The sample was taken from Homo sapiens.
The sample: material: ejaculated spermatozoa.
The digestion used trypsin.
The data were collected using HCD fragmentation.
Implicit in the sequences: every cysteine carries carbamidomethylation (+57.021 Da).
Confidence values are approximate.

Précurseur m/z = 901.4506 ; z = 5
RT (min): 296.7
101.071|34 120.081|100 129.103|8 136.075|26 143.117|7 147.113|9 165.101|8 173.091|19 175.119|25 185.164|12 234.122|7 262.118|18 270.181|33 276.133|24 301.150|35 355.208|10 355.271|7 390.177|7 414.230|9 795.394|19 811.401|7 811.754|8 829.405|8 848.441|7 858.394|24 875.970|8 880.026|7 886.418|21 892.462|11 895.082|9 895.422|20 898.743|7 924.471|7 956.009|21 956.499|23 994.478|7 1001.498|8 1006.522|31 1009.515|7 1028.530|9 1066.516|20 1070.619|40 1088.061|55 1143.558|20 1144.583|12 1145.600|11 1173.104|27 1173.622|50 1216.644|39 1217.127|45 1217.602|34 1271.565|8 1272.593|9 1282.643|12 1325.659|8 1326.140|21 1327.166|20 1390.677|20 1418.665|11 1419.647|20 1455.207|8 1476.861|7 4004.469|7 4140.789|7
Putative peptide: TAQITSTGSLVFQNFEESMSGIYTCFLEYKPTVEEIVKR (fairly confident)
Monoisotopic mass: 4502.2026 Da | Mass error: +3.1 ppm | Share of listed intensity explained: 42% | Backbone bonds with an ion: 12 of 38 | Protein: Zona pellucida-binding protein 1 (ZPBP, Q9BS86) | Position in protein: 116-154 | Measured neutral mass: 4502.217 Da | Order not shown by the fragments: T1-A2, T5-E17, S18-M19, C25-K30, P31-K38
Annotation:
mz,ion
175.119,y1 +R
1070.619,y9
956.009,y15²⁺
1006.522,y16²⁺ +T
1088.061,y17²⁺ +Y
1144.583,y18²⁺ +I
1173.104,y19²⁺ +G
1216.644,y20²⁺ +S
1325.659,y22²⁺ +SM
173.091,b2 +TA
301.150,b3 +Q
414.230,b4 +I
829.405,b9-H2O
390.177,internal FQN
101.071,imm. Q
120.081,imm. F
136.075,imm. Y